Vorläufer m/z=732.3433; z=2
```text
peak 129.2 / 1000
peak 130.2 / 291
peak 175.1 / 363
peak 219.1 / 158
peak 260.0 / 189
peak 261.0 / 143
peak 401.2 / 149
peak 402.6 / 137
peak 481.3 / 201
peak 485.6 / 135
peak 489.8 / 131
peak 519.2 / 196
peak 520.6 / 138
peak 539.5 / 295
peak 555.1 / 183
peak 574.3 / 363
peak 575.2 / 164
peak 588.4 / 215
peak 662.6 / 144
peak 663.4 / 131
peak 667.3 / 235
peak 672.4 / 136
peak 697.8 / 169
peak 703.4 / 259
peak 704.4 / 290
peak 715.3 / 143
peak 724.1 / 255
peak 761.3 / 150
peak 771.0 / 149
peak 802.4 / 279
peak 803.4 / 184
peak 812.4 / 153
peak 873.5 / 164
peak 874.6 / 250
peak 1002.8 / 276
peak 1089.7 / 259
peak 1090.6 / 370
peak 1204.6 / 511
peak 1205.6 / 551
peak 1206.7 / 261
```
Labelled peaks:
y11	1204.6
y5	574.3
y1	175.1
y7	802.4
y9	1002.8
y6	703.4
y10	1089.7
y12++	667.3
b2	260.0
y7 isotope	803.4
y5 isotope	575.2
y8	873.5
b7	761.3
b6	662.6
First choice: MKDSEAVENAVDR (0.99)
Modified residues: none | Molecular formula: C58H98N18O24S | Matched intensity: 36% | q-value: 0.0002 | Neutral mass: 1462.672 Da | Stretches of unproven order: N9-D12

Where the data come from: Source organism: Methylorubrum extorquens PA1. Sample conditions: strain: PA1; material: bacterial cells. Protease used: trypsin. Acquisition: HCD on Orbitrap Fusion. Fragment masses are of low resolution, good to about 0.5 m/z.